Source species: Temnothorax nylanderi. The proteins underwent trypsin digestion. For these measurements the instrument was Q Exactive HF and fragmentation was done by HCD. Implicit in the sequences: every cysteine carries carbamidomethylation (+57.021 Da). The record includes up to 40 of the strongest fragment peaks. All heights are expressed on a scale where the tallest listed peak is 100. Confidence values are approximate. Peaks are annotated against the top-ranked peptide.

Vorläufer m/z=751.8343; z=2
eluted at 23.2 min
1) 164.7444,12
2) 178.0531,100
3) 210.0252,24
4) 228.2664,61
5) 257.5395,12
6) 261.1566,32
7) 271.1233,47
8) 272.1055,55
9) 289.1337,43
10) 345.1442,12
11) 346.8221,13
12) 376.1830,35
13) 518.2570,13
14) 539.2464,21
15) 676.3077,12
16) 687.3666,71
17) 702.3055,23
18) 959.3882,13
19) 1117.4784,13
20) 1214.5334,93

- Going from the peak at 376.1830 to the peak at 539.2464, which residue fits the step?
  A residue mass of 163.0633, that of tyrosine (Y), matches the observed gap of 163.0634.

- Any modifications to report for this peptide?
  Yes, as follows: deamidation on N10.

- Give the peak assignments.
  261.16 is y3 +GGK | 376.18 is y4 +N[Deamidated] | 539.25 is y5 +Y | 702.31 is y6 +Y | 1117.48 is y10 | 1214.53 is y11 +P | 289.13 is b2 +CK | 271.12 is b2-H2O | 272.11 is b2-NH3

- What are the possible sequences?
  1. CKPTNAEYYN[Deamidated]GGK [confident, 98%]